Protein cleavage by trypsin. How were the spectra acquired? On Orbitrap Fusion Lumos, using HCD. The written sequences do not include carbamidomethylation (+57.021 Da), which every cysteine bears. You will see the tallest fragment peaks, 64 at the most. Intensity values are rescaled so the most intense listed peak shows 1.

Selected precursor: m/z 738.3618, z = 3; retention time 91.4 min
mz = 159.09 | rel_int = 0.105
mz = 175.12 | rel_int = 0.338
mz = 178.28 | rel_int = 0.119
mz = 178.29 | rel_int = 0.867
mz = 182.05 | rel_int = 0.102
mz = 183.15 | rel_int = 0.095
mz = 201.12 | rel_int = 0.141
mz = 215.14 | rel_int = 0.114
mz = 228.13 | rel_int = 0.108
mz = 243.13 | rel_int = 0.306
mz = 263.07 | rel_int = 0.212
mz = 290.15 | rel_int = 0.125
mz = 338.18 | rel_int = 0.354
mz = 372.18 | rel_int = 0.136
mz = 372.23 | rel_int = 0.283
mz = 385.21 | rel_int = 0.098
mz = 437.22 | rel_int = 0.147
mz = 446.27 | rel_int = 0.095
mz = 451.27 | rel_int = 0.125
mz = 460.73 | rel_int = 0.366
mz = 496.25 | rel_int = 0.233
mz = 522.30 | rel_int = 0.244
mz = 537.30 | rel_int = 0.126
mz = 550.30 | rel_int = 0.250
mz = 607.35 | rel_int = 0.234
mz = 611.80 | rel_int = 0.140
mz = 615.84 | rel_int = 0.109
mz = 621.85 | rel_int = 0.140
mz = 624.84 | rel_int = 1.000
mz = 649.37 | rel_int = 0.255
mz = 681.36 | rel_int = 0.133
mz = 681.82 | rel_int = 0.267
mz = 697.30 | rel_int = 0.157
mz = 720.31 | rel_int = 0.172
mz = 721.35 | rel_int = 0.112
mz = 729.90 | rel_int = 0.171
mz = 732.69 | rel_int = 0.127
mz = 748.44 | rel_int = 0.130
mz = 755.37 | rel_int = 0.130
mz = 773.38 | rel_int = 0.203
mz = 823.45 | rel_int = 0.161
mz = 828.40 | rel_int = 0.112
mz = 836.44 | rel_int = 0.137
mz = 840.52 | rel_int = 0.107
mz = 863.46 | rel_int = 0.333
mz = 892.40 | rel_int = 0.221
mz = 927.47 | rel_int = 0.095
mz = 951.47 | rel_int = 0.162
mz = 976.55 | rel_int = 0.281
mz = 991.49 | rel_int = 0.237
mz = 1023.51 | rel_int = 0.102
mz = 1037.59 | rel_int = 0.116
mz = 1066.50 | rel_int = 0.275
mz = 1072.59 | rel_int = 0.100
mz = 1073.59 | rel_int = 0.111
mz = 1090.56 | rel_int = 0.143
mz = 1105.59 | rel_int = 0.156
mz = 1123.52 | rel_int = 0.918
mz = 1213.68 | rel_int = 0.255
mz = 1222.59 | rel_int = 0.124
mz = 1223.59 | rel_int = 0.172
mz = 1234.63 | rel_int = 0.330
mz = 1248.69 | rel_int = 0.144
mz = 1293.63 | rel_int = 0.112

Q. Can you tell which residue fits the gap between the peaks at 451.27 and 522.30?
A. gap=71.03; residue=alanine (A); residue mass=71.04

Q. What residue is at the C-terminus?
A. Arginine, symbol R.

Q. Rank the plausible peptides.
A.
1) QNSQTTLFAVGDDWQAIYR, 99%

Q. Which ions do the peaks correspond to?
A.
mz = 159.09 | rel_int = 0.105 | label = immonium W
mz = 175.12 | rel_int = 0.338 | label = y1+
mz = 178.28 | rel_int = 0.119 | label = ?
mz = 178.29 | rel_int = 0.867 | label = ?
mz = 182.05 | rel_int = 0.102 | label = ?
mz = 183.15 | rel_int = 0.095 | label = ?
mz = 201.12 | rel_int = 0.141 | label = ?
mz = 215.14 | rel_int = 0.114 | label = ?
mz = 228.13 | rel_int = 0.108 | label = internal-AVG
mz = 243.13 | rel_int = 0.306 | label = ?
mz = 263.07 | rel_int = 0.212 | label = ?
mz = 290.15 | rel_int = 0.125 | label = ?
mz = 338.18 | rel_int = 0.354 | label = y2+
mz = 372.18 | rel_int = 0.136 | label = ?
mz = 372.23 | rel_int = 0.283 | label = ?
mz = 385.21 | rel_int = 0.098 | label = ?
mz = 437.22 | rel_int = 0.147 | label = ?
mz = 446.27 | rel_int = 0.095 | label = ?
mz = 451.27 | rel_int = 0.125 | label = y3+
mz = 460.73 | rel_int = 0.366 | label = ?
mz = 496.25 | rel_int = 0.233 | label = ?
mz = 522.30 | rel_int = 0.244 | label = y4+
mz = 537.30 | rel_int = 0.126 | label = ?
mz = 550.30 | rel_int = 0.250 | label = ?
mz = 607.35 | rel_int = 0.234 | label = ?
mz = 611.80 | rel_int = 0.140 | label = y10++
mz = 615.84 | rel_int = 0.109 | label = ?
mz = 621.85 | rel_int = 0.140 | label = ?
mz = 624.84 | rel_int = 1.000 | label = ?
mz = 649.37 | rel_int = 0.255 | label = ?
mz = 681.36 | rel_int = 0.133 | label = ?
mz = 681.82 | rel_int = 0.267 | label = ?
mz = 697.30 | rel_int = 0.157 | label = ?
mz = 720.31 | rel_int = 0.172 | label = ?
mz = 721.35 | rel_int = 0.112 | label = ?
mz = 729.90 | rel_int = 0.171 | label = ?
mz = 732.69 | rel_int = 0.127 | label = parent-NH3+++
mz = 748.44 | rel_int = 0.130 | label = ?
mz = 755.37 | rel_int = 0.130 | label = b7-H2O+
mz = 773.38 | rel_int = 0.203 | label = b7+
mz = 823.45 | rel_int = 0.161 | label = ?
mz = 828.40 | rel_int = 0.112 | label = ?
mz = 836.44 | rel_int = 0.137 | label = y6+
mz = 840.52 | rel_int = 0.107 | label = ?
mz = 863.46 | rel_int = 0.333 | label = ?
mz = 892.40 | rel_int = 0.221 | label = ?
mz = 927.47 | rel_int = 0.095 | label = ?
mz = 951.47 | rel_int = 0.162 | label = y7+
mz = 976.55 | rel_int = 0.281 | label = ?
mz = 991.49 | rel_int = 0.237 | label = b9+
mz = 1023.51 | rel_int = 0.102 | label = ?
mz = 1037.59 | rel_int = 0.116 | label = ?
mz = 1066.50 | rel_int = 0.275 | label = y8+
mz = 1072.59 | rel_int = 0.100 | label = ?
mz = 1073.59 | rel_int = 0.111 | label = ?
mz = 1090.56 | rel_int = 0.143 | label = b10+
mz = 1105.59 | rel_int = 0.156 | label = ?
mz = 1123.52 | rel_int = 0.918 | label = y9+
mz = 1213.68 | rel_int = 0.255 | label = ?
mz = 1222.59 | rel_int = 0.124 | label = y10+
mz = 1223.59 | rel_int = 0.172 | label = y10+ isotope
mz = 1234.63 | rel_int = 0.330 | label = ?
mz = 1248.69 | rel_int = 0.144 | label = ?
mz = 1293.63 | rel_int = 0.112 | label = y11+